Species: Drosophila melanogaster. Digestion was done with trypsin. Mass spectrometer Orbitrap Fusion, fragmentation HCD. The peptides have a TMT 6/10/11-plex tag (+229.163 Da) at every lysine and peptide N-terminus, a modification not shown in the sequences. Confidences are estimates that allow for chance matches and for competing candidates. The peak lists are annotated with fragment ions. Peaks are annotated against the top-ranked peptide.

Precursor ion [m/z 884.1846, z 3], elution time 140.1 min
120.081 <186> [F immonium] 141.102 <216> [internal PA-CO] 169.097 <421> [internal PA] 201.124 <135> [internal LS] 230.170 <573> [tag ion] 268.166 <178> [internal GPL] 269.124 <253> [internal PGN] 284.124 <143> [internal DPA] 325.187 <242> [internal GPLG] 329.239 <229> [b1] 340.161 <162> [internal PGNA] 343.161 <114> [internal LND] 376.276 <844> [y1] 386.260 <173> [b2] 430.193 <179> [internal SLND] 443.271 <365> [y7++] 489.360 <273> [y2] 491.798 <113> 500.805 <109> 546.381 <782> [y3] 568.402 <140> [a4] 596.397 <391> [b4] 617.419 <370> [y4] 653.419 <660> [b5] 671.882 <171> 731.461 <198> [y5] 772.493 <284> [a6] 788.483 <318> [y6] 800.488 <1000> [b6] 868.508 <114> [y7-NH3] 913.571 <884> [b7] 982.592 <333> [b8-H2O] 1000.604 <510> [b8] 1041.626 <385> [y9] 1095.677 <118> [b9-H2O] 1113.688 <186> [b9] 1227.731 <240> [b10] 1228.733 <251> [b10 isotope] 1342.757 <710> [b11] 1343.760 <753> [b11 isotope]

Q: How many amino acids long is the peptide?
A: 23 residues.

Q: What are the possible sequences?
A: VGPLGFLSLNDPAVGVPGNAGLK (0.99)

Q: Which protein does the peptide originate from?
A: carboxylesterase (alpha-Est3-RA, F0JAJ1), residues 14 to 36.